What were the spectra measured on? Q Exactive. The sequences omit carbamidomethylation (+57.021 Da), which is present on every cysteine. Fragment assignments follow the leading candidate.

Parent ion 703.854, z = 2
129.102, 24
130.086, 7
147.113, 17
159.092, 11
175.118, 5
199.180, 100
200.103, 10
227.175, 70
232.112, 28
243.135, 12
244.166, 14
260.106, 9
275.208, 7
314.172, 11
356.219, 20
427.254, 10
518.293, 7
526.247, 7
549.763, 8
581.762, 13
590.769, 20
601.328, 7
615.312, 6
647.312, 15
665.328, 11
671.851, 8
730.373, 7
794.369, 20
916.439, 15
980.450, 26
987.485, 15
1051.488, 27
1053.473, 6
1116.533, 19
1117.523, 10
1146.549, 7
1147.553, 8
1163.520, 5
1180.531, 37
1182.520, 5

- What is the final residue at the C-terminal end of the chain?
  Residue: lysine (K).

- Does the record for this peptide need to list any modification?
  Yes, it is modified: oxidation on M7.

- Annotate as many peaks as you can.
  y_1 +K = 147.113, y_2 +K = 275.208, y_4 +NE = 518.293, y_5 +M[Oxidation] = 665.328, y_6 +E = 794.369, y_7 +W = 980.450, y_8 +A = 1051.488, y_8^2 = 526.247, y_9 +E = 1180.531, y_9^2 = 590.769, y_10^2 +L = 647.312, b_2 +IL = 227.175, b_3 +E = 356.219, b_4 +A = 427.254, y_1-H2O = 129.102, y_1-NH3 = 130.086, y_5-CH4SO = 601.328, y_6-CH4SO = 730.373, y_8-CH4SO = 987.485, y_9-CH4SO = 1116.533, y_9-H2O^2 = 581.762, y_10-CH4SO^2 = 615.312, a_2 = 199.180, precursor-CH4SO^2 = 671.851, internal LE = 243.135, internal LEA = 314.172, immonium W = 159.092, y_9-CH4SO isotope = 1117.523

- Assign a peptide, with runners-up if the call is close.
  ILEAWEM[Oxidation]NEKK
Posterior probability: 0.99
Close rivals: -

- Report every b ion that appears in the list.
  b2, b3 and b4.

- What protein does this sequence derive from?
  Serine/threonine-protein phosphatase 6 regulatory subunit 3 (PPP6R3, Q5H9R7), residues 437 to 447.

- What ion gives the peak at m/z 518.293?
  The peak at m/z 518.293 is assigned to y_4, which represents the last 4 residues (NEKK), charge 1+.

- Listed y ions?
  y1, y2, y4, y5, y6, y7, y8, y9 and y10.